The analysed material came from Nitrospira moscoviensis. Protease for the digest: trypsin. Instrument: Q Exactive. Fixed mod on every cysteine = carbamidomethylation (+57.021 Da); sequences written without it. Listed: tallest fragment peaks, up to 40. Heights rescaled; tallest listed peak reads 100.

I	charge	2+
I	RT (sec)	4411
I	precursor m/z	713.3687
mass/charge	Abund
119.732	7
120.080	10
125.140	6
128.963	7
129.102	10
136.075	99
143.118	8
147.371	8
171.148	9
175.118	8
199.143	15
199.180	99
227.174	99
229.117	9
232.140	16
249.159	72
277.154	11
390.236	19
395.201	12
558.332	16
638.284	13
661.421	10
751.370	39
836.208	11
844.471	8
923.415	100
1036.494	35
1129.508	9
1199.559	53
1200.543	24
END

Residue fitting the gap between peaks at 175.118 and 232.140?
Here the gap is 57.022, a match for glycine (G) with its residue mass of 57.021.

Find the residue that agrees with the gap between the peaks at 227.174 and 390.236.
The gap comes to 163.062. The residue that fits is tyrosine (Y), residue mass 163.063.

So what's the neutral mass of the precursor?
By the relation M = (m/z − 1.00728) × 2, M is 1424.723 Da.

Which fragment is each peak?
175.118	y1+ +R
232.140	y2+ +G
395.201	y3+ +Y
638.284	y5+ +NE
751.370	y6+ +L
923.415	y8+ +GD
1036.494	y9+ +I
1199.559	y10+ +Y
227.174	b2+ +IL
390.236	b3+ +Y
199.180	a2+
229.117	internal-DL
249.159	internal-LY-CO
277.154	internal-LY
136.075	imm(Y)

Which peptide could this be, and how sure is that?
ILYIGDLNEYGR
Estimated probability: 99%

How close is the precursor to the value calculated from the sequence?
The calculated m/z is 713.3723, so the error is -5.0 ppm.

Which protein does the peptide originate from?
Spore protein YkvP/CgeB glycosyl transferase-like domain-containing protein (NITMOv2_3504, A0A0K2GG22), residues 4 to 15.

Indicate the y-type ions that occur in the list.
y1, y2, y3, y5, y6, y8, y9 and y10.